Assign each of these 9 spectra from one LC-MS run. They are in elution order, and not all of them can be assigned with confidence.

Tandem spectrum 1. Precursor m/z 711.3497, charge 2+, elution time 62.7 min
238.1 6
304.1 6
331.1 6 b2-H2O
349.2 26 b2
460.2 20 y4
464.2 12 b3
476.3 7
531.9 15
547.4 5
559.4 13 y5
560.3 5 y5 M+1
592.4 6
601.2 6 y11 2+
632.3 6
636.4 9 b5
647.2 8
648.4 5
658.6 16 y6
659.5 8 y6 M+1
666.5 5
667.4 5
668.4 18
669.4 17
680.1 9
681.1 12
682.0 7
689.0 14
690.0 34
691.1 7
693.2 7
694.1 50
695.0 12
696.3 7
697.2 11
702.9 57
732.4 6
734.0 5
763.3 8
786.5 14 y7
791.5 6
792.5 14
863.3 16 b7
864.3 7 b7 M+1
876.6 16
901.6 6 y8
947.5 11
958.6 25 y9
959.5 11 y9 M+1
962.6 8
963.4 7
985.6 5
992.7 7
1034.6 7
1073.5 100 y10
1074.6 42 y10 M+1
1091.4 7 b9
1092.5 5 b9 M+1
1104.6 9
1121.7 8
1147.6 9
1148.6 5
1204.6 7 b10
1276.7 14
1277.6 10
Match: [+57.0215]-YQDGDQVVEIAK, probable
Modified residues: carbamidomethylation on the N-terminus
Error: +1.0 ppm
Protein: Uncharacterized protein YqjE (yqjE, P54542)

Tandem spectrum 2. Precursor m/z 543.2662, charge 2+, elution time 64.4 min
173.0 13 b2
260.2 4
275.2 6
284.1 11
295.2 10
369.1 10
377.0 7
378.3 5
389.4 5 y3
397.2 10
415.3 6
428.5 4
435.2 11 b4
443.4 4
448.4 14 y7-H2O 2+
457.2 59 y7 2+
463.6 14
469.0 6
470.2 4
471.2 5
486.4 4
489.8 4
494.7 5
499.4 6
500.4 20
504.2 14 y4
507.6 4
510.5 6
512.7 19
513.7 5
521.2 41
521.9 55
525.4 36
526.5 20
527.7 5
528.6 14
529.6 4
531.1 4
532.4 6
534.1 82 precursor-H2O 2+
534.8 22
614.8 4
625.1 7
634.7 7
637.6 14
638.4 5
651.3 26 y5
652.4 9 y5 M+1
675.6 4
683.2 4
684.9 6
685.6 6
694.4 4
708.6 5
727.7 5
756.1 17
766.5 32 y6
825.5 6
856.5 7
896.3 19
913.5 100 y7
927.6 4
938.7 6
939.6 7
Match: TAFDFDK[+43.0058]AK, likely; else TAFDFDKAK[+43.0058], unlikely
Protein: 3D-(3,5/4)-trihydroxycyclohexane-1,2-dione hydrolase (iolD, P42415)

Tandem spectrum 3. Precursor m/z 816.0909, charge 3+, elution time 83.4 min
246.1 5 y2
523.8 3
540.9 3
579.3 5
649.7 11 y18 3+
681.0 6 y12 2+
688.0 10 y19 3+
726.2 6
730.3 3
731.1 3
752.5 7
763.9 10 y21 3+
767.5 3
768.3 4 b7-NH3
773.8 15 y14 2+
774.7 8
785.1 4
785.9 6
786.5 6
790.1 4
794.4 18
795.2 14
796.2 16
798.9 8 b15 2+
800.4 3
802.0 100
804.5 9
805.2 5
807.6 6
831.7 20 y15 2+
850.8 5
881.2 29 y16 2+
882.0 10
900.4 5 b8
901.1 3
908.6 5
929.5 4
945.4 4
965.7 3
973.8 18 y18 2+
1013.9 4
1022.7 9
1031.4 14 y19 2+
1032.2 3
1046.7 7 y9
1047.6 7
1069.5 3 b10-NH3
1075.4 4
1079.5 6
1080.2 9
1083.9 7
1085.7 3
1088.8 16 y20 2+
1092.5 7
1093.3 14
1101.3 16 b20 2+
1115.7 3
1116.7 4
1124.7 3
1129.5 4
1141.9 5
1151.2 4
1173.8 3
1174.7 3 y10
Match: [+43.0058]-NLDDGKVDSVSVQPVRGVYEVK, likely

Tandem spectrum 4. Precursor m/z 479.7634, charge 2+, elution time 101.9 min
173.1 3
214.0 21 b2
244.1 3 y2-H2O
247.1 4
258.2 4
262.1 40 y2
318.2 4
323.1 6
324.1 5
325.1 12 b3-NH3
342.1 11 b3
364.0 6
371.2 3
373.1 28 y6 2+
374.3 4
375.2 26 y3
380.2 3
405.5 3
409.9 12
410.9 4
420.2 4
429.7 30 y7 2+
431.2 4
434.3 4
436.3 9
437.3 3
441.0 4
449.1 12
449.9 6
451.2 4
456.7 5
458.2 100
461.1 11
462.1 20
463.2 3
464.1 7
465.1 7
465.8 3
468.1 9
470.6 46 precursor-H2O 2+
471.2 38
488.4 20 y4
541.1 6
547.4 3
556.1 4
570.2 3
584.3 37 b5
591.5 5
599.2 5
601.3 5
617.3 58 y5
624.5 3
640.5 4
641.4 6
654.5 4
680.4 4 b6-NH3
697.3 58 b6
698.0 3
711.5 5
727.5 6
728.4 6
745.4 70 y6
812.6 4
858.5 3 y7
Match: [+43.0058]-GIQELIDK, probable
Modified residues: carbamylation on the N-terminus
Error: -0.9 ppm
Protein: Ribonuclease PH (rph, P28619)

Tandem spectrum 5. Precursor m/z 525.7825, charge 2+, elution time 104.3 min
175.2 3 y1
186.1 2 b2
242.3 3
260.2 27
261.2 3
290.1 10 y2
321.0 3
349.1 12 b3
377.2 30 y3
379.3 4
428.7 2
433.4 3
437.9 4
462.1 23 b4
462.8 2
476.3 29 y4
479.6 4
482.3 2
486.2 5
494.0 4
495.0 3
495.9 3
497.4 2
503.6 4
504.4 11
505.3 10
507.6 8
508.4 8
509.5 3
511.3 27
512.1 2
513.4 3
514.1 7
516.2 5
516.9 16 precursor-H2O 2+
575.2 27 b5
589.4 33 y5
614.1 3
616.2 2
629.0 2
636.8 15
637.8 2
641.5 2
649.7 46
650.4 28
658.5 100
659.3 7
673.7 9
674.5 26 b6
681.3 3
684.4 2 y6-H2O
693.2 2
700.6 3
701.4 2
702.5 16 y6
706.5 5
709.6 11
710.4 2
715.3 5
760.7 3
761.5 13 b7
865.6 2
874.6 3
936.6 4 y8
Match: [+43.0058]-AAYILVSDR, probable
Modified residues: carbamylation on the N-terminus
Error: -0.1 ppm
Protein: Lactate utilization protein C (lutC, O32259)

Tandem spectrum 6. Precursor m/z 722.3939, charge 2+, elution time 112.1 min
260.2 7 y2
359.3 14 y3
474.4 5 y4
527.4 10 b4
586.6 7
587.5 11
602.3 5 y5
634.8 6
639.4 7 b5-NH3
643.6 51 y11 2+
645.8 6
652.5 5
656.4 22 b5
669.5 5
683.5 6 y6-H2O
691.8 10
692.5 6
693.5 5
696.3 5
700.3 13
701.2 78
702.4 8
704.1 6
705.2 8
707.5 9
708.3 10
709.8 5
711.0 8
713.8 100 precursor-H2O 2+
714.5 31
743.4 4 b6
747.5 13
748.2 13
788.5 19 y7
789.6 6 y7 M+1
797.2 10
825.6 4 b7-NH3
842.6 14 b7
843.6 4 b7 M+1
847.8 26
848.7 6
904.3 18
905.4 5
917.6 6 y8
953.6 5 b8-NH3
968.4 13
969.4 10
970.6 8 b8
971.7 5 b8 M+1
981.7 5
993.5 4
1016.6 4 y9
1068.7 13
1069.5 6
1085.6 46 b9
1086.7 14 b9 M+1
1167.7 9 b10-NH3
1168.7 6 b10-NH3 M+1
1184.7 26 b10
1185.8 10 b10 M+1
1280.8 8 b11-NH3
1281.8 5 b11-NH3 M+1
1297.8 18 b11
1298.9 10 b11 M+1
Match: [+43.0058]-DRLVESVQDVLK, probable
Modified residues: carbamylation on the N-terminus
Error: +0.2 ppm
Protein: Beta sliding clamp (dnaN, P05649)

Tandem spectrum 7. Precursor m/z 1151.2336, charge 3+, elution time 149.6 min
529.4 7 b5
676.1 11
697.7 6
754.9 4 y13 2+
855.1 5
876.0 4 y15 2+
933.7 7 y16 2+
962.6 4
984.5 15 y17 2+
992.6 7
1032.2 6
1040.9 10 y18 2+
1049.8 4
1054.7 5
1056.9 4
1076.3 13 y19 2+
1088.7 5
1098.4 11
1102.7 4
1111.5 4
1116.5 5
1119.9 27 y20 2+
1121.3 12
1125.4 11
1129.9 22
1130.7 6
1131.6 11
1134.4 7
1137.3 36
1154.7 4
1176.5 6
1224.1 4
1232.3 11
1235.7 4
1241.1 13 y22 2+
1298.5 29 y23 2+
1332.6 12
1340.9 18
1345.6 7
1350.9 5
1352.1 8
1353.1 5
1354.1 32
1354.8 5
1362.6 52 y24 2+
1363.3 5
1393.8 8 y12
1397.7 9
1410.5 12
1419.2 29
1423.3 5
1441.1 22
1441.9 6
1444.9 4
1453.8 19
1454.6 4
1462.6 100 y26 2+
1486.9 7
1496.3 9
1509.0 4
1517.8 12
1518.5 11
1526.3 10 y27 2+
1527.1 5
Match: ATDLQSIQDEISALTDEIDGISNRTEFNGK[+43.0058]K, unlikely; else ATDLQSIQDEISALTDEIDGISNRTEFNGKK[+43.0058], unlikely

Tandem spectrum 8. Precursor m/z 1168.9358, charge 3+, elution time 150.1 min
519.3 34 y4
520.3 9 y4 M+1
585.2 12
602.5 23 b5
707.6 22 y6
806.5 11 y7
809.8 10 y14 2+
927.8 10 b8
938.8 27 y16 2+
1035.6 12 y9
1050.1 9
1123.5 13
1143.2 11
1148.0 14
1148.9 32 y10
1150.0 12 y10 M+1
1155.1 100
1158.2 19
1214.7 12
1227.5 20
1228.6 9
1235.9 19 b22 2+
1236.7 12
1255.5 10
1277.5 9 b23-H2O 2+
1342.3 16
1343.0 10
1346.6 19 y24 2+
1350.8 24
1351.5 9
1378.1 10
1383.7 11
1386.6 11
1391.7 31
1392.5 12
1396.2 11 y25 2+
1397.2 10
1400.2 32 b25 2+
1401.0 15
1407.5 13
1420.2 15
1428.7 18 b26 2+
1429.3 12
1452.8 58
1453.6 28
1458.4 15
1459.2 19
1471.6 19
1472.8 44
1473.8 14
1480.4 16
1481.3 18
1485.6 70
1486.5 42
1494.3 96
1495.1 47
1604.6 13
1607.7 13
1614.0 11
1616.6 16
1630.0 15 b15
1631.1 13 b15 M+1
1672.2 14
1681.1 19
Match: [+43.0058]-VRGMDIVIVTTANTDEEARELLTQVGMPFQK, unlikely

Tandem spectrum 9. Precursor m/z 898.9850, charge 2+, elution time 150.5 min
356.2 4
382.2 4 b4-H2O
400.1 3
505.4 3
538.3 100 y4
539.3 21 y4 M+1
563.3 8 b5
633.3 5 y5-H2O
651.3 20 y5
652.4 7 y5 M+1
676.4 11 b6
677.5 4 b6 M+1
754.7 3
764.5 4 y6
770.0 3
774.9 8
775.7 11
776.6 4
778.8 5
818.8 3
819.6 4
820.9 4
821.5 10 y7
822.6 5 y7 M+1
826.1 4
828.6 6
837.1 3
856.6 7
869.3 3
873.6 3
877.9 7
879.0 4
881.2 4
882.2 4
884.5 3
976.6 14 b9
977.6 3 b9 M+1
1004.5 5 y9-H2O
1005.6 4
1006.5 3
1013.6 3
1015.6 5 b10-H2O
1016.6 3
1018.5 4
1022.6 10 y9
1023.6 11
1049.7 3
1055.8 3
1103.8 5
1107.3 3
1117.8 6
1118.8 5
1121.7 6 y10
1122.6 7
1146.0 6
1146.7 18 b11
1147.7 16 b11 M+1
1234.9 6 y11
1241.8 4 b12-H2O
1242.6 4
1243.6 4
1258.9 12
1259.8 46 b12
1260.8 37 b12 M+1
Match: [+43.0058]-VVTGYLVNSGLLPYMK, probable
Modified residues: carbamylation on the N-terminus
Error: +0.7 ppm
Protein: Aconitate hydratase A (citB, P09339)

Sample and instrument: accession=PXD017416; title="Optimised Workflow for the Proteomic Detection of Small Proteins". This one is from Bacillus subtilis subsp. subtilis str. 168. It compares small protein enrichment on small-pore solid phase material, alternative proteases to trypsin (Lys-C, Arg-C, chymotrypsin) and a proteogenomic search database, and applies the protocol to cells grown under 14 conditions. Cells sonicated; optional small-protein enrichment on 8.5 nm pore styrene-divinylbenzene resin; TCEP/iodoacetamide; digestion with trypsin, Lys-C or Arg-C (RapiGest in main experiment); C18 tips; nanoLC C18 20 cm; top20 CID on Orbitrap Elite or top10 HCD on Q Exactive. Proteins were proteolysed with trypsin. Fragmentation: CID. Fragment m/z values are accurate only to about 0.5.